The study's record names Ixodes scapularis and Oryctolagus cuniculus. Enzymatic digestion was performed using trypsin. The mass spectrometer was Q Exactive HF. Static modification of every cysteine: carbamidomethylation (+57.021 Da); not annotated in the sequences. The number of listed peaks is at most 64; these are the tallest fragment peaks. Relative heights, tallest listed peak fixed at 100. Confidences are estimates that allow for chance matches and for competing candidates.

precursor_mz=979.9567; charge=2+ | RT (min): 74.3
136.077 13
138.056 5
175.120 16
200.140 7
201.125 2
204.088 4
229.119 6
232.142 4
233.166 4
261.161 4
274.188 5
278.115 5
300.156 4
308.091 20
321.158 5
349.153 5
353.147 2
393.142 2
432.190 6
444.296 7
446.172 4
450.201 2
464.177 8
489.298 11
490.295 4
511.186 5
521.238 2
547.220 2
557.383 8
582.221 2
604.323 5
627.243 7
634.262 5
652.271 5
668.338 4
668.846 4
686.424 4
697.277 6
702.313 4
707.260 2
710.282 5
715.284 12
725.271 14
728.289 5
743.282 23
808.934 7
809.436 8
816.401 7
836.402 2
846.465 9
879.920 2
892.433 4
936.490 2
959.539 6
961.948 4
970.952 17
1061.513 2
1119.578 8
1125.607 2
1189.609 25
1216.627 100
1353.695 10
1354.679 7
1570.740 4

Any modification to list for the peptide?
No, nothing to report.

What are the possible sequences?
EASTGCHPCLCEIAVVR (prob. 99%)

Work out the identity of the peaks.
- y(1), 175.120
- y(2), 274.188
- y(4), 444.296
- y(5), 557.383
- y(6), 686.424
- y(7), 846.465
- y(8), 959.539
- y(9), 1119.578
- y(10), 1216.627
- y(11), 1353.695
- y(13), 1570.740
- y(14) 2+, 836.402
- y(15) 2+, 879.920
- b(7), 743.282
- y(11)-H2O 2+, 668.338
- y(11)-NH3 2+, 668.846
- b(7)-H2O, 725.271
- a(7), 715.284
- precursor-H2O 2+, 970.952

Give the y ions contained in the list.
y1, y2, y4, y5, y6, y7, y8, y9, y10, y11, y13, y14 and y15.